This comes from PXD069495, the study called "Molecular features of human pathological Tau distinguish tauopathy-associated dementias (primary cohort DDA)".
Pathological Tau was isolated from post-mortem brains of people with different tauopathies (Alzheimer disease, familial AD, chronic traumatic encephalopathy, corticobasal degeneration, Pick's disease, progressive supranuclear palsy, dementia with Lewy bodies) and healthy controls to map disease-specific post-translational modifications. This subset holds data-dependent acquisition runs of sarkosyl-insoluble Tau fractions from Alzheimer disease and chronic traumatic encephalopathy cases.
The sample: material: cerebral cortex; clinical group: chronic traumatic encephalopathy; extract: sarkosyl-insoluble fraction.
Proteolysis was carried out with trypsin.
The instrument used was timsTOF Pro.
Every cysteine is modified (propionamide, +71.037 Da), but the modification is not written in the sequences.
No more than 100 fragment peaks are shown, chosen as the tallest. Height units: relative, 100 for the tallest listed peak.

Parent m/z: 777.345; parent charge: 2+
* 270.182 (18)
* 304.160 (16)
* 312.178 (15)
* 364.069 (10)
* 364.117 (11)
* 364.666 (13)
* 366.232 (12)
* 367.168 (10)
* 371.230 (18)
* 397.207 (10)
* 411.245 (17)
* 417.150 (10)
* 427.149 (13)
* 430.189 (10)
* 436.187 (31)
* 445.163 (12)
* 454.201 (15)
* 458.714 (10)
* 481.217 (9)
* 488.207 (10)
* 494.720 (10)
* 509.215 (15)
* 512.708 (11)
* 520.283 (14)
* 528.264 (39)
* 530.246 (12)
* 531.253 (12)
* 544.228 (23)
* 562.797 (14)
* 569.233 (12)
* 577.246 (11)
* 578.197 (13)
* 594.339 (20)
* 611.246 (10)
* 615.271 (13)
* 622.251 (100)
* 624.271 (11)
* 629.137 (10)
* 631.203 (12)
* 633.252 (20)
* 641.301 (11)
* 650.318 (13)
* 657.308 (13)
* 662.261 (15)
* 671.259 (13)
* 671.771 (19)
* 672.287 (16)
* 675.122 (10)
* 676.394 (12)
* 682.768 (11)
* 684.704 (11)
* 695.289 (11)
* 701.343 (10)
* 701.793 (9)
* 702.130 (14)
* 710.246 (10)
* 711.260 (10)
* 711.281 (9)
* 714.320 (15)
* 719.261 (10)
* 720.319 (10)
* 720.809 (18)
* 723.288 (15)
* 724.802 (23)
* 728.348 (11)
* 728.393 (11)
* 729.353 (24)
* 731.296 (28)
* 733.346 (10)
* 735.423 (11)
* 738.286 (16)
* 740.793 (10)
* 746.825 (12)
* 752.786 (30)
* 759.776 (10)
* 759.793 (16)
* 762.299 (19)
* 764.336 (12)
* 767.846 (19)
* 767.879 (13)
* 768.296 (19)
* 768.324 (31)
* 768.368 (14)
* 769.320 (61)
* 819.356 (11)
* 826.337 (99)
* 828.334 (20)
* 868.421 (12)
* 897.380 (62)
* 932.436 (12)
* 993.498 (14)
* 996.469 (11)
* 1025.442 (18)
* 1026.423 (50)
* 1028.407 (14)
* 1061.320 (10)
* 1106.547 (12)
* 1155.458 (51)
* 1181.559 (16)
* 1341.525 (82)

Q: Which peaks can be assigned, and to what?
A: 436.187 y(3); 622.251 y(5); 769.320 y(6); 826.337 y(7); 897.380 y(8); 1026.423 y(9); 1155.458 y(10); 1341.525 y(12); 671.259 y(12)^2; 720.809 y(13)^2; 270.182 b(3); 528.264 b(5); 657.308 b(6); 728.348 b(7); 932.436 b(9); 569.233 y(10)-H2O^2; 662.261 y(12)-H2O^2

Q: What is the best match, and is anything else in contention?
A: LVGEEEAGFGECDK
ID confidence: 0.99